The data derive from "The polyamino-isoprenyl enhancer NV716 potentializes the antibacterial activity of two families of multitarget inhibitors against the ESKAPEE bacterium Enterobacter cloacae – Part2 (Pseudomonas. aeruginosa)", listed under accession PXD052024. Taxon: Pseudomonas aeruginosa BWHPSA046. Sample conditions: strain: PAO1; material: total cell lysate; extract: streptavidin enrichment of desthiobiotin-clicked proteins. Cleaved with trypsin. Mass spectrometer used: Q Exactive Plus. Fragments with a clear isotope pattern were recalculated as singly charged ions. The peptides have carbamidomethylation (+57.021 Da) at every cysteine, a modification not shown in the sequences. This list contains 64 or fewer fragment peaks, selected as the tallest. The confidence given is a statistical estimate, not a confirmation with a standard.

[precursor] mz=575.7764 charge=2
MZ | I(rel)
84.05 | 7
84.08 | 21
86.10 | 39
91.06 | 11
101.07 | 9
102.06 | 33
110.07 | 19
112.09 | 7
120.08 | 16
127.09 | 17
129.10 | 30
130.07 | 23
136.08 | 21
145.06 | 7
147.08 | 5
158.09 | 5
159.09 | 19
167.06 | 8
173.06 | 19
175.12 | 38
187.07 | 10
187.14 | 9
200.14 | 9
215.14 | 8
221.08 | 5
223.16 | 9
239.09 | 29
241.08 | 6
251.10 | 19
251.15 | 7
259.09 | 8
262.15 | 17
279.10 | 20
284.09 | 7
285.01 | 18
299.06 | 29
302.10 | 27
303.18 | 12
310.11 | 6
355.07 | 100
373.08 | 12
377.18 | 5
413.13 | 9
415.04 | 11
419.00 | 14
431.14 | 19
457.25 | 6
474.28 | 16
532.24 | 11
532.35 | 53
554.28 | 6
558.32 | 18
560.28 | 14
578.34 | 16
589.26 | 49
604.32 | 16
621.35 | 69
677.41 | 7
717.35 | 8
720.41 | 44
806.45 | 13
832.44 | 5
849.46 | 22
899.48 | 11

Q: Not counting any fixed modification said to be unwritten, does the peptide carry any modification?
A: Yes. The peptide carries the following: carbamylation on K7.

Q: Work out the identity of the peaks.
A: 175.12 is y1 +R | 303.18 is y2 +Q | 474.28 is y3 +K(+43.01) | 621.35 is y4 +F | 720.41 is y5 +V | 849.46 is y6 +E | 173.06 is b2 +DG | 302.10 is b3 +E | 431.14 is b4 +E | 158.09 is y1-NH3 | 457.25 is y3-NH3 | 604.32 is y4-NH3 | 832.44 is y6-NH3 | 284.09 is b3-H2O | 413.13 is b4-H2O | 145.06 is a2 | 84.05 is Imm-E-H2O | 101.07 is Imm-Q | 102.06 is Imm-E | 112.09 is Imm-R-NH3 | 120.08 is Imm-F

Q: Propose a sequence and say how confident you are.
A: DGEEVFK(+43.01)QR
Confidence: 0.90

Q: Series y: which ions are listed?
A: y1, y2, y3, y4, y5 and y6.

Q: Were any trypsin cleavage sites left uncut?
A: Zero.